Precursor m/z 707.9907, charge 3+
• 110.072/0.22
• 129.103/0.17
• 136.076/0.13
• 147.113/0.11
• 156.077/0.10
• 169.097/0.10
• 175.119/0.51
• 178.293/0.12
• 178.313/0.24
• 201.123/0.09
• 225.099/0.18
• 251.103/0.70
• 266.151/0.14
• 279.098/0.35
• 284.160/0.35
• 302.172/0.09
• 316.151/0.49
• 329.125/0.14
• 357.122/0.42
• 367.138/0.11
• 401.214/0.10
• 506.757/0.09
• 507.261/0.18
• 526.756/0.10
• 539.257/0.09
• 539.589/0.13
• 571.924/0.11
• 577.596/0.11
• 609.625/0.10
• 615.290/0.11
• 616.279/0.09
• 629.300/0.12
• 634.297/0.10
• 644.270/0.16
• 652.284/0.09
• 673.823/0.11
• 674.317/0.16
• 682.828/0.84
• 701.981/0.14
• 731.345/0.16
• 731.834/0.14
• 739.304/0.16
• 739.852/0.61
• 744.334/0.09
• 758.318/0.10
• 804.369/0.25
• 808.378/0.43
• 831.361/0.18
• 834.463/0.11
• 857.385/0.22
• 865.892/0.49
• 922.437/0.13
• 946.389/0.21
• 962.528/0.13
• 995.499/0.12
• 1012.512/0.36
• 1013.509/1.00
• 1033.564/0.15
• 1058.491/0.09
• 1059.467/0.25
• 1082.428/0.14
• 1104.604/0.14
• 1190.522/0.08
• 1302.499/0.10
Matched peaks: 682.828 (y11²⁺); 251.103 (a2); 739.852 (y12²⁺); 175.119 (y1); 865.892 (y14²⁺); 808.378 (y13²⁺); 279.098 (b2); 857.385 (y14-NH3²⁺); 110.072 (Imm-H); 674.317 (y11-NH3²⁺); 644.270 (b5); 701.981 (prec-H2O³⁺); 136.076 (Imm-Y); 922.437 (y15²⁺); 673.823 (y11-H2O²⁺); 615.290 (y5-NH3); 577.596 (y14³⁺); 367.138 (int N[Deamidated]HN); 634.297 (y10²⁺); 758.318 (b6); 526.756 (y8²⁺); 616.279 (a5)
Rank 1: DYLN[Deamidated]HNPTNPHWADRDR (confident)
Molecular formula: C91H128N30O30
Precursor mass error: +4.2 ppm
Intensity explained: 44%
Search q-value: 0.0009
Order not fixed by the main ion series: D1-Y2, T8-N9, P10-D16

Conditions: The proteins underwent trypsin digestion. Which instrument and fragmentation? Orbitrap Fusion Lumos and HCD.